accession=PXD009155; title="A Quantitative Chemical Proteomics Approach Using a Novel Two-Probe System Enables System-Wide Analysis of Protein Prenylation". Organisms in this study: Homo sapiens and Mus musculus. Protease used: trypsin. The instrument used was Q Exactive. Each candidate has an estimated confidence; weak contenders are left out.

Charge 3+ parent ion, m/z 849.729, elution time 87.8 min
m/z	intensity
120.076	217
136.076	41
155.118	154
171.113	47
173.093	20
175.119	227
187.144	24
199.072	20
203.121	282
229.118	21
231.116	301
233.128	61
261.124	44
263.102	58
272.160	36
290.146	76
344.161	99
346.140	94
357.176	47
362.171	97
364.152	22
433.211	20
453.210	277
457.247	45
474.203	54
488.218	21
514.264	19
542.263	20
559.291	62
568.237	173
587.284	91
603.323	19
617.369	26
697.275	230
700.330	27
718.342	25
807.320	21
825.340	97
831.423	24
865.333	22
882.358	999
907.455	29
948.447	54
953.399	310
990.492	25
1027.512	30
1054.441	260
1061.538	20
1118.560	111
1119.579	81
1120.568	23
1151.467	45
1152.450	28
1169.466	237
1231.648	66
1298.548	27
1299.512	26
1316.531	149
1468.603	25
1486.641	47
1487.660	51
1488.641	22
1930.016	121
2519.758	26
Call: VMIGGEPYTLGLFDTAGQEDYDR [firm, 99%]
PTMs: none | Chemical formula: C112H167N27O39S | Matched intensity: 81% | Backbone bonds with an ion: 16 of 22 | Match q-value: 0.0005 | Specificity: one end was not made by the enzyme | Residues the ladder does not order: V1-M2, I3-E6, P7-T9
Peak assignments: Imm-Y at 136.076 | int IG at 171.113 | int TA at 173.093 | y1 at 175.119 | a2 at 203.121 | b2 at 231.116 | int PY-CO at 233.128 | int PY at 261.124 | int FD at 263.102 | int TLG at 272.160 | y2 at 290.146 | int PYT-H2O at 344.161 | int FDT-H2O at 346.140 | int IGGE at 357.176 | int PYT at 362.171 | int FDT at 364.152 | int GLFD at 433.211 | y3 at 453.210 | a6 at 559.291 | y4 at 568.237 | b6 at 587.284 | y5 at 697.275 | y6-H2O at 807.320 | y6 at 825.340 | y7-NH3 at 865.333 | y7 at 882.358 | b9 at 948.447 | y8 at 953.399 | y9 at 1054.441 | b10 at 1061.538 | b11 at 1118.560 | y10-H2O at 1151.467 | y10-NH3 at 1152.450 | y10 at 1169.466 | b12 at 1231.648 | y11-H2O at 1298.548 | y11-NH3 at 1299.512 | y11 at 1316.531 | y13 at 1486.641